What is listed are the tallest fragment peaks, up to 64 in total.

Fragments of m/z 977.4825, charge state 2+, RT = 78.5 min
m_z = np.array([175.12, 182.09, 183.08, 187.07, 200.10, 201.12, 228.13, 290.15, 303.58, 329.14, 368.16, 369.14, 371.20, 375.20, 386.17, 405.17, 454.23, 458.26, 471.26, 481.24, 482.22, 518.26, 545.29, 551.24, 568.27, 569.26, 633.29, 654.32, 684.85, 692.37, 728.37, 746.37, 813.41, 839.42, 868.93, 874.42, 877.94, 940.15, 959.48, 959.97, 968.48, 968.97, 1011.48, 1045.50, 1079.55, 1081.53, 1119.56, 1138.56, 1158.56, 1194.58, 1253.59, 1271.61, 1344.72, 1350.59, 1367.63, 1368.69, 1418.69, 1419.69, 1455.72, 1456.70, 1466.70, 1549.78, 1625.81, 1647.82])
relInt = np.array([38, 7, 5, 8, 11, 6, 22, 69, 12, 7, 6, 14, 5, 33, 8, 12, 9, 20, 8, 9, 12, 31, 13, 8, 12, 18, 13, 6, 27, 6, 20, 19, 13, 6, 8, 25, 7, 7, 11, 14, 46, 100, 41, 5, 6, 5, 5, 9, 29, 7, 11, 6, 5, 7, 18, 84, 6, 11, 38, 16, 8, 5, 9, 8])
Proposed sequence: QAEGLSPLFHQLDIDDR [99%]
Modifications: none
Chemical formula: C85H132N24O29
Error: -4.5 ppm
Bonds covered: 14 of 16
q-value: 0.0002
From protein: Carbonyl reductase [NADPH] 1 (CBR1, Q3SZD7)
Order not shown by the fragments: Q1-A2, P7-L8
Peak labels:
175.12,y1+
182.09,b2-H2O+
183.08,b2-NH3+
187.07,int. EG
200.10,b2+
201.12,int. LS
290.15,y2+
329.14,b3+
368.16,b4-H2O+
369.14,b4-NH3+
386.17,b4+
405.17,y3+
481.24,b5-H2O+
482.22,b5-NH3+
518.26,y4+
568.27,b6-H2O+
569.26,b6-NH3+
633.29,y5+
684.85,y11++
728.37,y12++
746.37,y6+
813.41,y14++
868.93,y15-H2O++
874.42,y7+
877.94,y15++
968.48,precursor-H2O++
968.97,precursor-NH3++
1011.48,y8+
1158.56,y9+
1368.69,y11+
1418.69,b13-H2O+
1419.69,b13-NH3+
1455.72,y12+
1549.78,b14+
1625.81,y14+
1647.82,b15-NH3+

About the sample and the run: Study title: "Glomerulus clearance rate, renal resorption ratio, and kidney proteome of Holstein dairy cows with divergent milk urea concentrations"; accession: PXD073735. Sampled organism(s): Bos taurus. Recorded for this sample: strain: German Holstein; material: kidney cortex and medulla; medium: total mixed ration, 15% crude protein. enzyme=trypsin. The measurements were made on Q Exactive HF.